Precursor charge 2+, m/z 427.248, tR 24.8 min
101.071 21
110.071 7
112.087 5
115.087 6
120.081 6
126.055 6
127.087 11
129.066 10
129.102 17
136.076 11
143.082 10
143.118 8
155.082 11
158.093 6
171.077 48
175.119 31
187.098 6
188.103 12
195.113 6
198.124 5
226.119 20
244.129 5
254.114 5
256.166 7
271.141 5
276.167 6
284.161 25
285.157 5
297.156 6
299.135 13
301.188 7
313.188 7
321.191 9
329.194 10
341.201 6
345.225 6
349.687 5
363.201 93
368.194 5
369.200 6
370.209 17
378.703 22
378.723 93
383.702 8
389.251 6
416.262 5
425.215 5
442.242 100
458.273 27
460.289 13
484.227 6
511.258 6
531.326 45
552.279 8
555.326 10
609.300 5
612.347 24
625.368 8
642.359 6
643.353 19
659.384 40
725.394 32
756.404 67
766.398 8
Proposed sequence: PPQAALTR - 0.99
PTMs: none
Chemical formula: C37H64N12O11
Explained intensity: 30%
Cleavages seen: 7 of 7
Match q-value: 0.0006
From protein: Inhibin beta E chain (INHBE, P58166)
Location: 67-74
Cleavage: one end was not made by the enzyme
Residues whose order the peaks leave open: none
Marked peaks: 101.071 is immonium Q, 112.087 is immonium R-NH3, 158.093 is y1-NH3, 175.119 is y1, 195.113 is b2, 256.166 is internal AAL, 271.141 is internal QAA, 276.167 is y2, 297.156 is internal PQA, 321.191 is y6-H2O 2+, 368.194 is internal PQAA, 370.209 is y7-NH3 2+, 378.723 is y7 2+, 389.251 is y3, 460.289 is y4, 531.326 is y5, 642.359 is y6-NH3, 659.384 is y6

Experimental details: Sample from Homo sapiens. Protease for the digest: trypsin. Spectra were recorded on Orbitrap Fusion Lumos using HCD fragmentation.